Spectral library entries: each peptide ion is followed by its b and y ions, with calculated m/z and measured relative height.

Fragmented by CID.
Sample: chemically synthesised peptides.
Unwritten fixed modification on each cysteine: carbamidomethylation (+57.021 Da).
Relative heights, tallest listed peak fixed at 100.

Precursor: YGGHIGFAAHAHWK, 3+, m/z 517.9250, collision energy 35
{221.092, 8} b2+ | {278.114, 5} b3+ | {333.192, 31} y2+ | {339.677, 26} y5++ | {375.196, 11} y6++
{402.195, 5} b8++ | {410.714, 15} y7++ | {415.172, 23} b4+ | {437.714, 2} b9++ | {470.251, 19} y3+
{484.248, 13} y8++ | {506.243, 75} b10++ | {512.759, 21} y9++ | {528.257, 23} b5+ | {541.288, 52} y4+
{569.301, 72} y10++ | {585.278, 4} b6+ | {610.291, 78} b12++ | {637.831, 32} y11++ | {666.341, 48} y12++
{678.347, 29} y5+ | {694.852, 100} y13++ | {703.331, 51} b13++ | {732.346, 8} b7+ | {749.384, 10} y6+
{803.383, 14} b8+ | {820.421, 5} y7+ | {874.421, 26} b9+ | {967.490, 2} y8+ | {1011.480, 1} b10+
{1024.511, 4} y9+ | {1082.517, 6} b11+ | {1219.576, 1} b12+

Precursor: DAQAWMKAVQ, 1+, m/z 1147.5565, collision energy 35
{386.167, 3} b4+ | {445.277, 4} y4+ | {572.246, 9} b5+ | {576.317, 5} y5+ | {703.287, 20} b6+
{762.397, 4} y6+ | {831.382, 5} b7+ | {833.434, 3} y7+ | {902.419, 48} b8+ | {1001.487, 100} b9+
{1032.530, 8} y9+

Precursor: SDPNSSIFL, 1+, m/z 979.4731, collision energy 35
{501.194, 3} b5+ | {566.318, 1} y5+ | {588.226, 7} b6+ | {701.310, 100} b7+ | {777.414, 32} y7+
{848.378, 70} b8+

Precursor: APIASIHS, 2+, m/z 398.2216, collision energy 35
{169.097, 18} b2+ | {243.109, 3} y2+ | {282.181, 28} b3+ | {314.177, 18} y6++ | {345.700, 28} b7++
{353.218, 15} b4+ | {356.193, 3} y3+ | {362.703, 100} y7++ | {440.250, 2} b5+ | {443.225, 23} y4+
{514.262, 49} y5+ | {553.334, 1} b6+ | {627.346, 47} y6+ | {690.393, 1} b7+ | {724.399, 2} y7+

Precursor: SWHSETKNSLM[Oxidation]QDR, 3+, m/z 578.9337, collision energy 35
{175.119, 6} y1+ | {274.119, 12} b2+ | {411.178, 23} b3+ | {418.204, 4} y3+ | {428.701, 4} b7++
{440.203, 6} y7++ | {485.723, 8} b8++ | {498.210, 6} b4+ | {504.251, 6} y8++ | {529.239, 8} b9++
{554.774, 23} y9++ | {565.240, 17} y4+ | {585.781, 2} b10++ | {619.296, 13} y10++ | {627.252, 10} b5+
{659.298, 2} b11++ | {662.812, 100} y11++ | {678.324, 8} y5+ | {723.328, 8} b12++ | {728.300, 6} b6+
{731.341, 79} y12++ | {765.356, 8} y6+ | {780.841, 21} b13++ | {856.395, 4} b7+ | {879.399, 8} y7+